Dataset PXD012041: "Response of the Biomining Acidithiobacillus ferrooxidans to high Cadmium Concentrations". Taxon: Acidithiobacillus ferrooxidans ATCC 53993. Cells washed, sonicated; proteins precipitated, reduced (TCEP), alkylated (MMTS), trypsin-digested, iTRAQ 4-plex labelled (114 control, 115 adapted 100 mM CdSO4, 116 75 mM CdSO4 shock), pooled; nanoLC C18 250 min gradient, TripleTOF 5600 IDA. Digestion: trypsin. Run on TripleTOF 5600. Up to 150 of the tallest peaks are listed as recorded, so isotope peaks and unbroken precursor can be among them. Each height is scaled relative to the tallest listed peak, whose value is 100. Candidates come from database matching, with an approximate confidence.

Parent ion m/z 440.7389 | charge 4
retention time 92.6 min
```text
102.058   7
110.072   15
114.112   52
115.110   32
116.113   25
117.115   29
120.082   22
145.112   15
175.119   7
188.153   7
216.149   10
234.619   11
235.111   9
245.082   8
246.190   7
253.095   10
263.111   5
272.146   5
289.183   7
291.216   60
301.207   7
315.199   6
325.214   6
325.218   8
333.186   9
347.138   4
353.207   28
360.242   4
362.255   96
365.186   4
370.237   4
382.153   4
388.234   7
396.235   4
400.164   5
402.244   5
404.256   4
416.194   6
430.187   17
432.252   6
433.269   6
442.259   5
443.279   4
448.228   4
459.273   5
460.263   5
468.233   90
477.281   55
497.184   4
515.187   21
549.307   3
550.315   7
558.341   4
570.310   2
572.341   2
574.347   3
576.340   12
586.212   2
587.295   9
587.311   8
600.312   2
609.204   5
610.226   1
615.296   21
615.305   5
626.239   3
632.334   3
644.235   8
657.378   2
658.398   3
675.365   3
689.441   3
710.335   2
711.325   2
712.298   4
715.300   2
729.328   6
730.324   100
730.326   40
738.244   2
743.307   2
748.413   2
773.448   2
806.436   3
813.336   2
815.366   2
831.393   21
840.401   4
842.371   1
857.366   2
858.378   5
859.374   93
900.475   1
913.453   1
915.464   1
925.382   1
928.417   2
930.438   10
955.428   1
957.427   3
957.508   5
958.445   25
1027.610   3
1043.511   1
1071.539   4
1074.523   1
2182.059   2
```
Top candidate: [iTRAQ4plex]-AHDFDEVILVDAK[iTRAQ4plex] - near certain
Mods: an iTRAQ 4-plex tag on the N-terminus and an iTRAQ 4-plex tag on K13
Elemental formula: C74[13C]6H126N18[15N]2O24
Calculated monoisotopic mass: 1758.9396 Da
Share of listed intensity explained: 64%
Backbone bonds with an ion: 12 of 12
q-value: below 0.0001
Organism: Acidithiobacillus ferrooxidans
Neutral mass: 1758.926 Da
Assignments:
immonium H: 110.07
tag reporter: 114.11
tag reporter: 115.11
tag reporter: 116.11
tag reporter: 117.12
immonium F: 120.08
a1: 188.15
b1: 216.15
b3^2: 234.62
internal HD: 253.10
y1: 291.22
a2: 325.21
b2: 353.21
y2: 362.26
internal HDF: 400.16
b6^2: 430.19
y3-H2O: 459.27
y3-NH3: 460.26
b3: 468.23
y3: 477.28
internal HDFD: 515.19
y4-H2O: 558.34
y4: 576.34
a4: 587.31
b4: 615.31
y5: 689.44
b5: 730.33
b6: 859.37
b7: 958.45
b8: 1071.54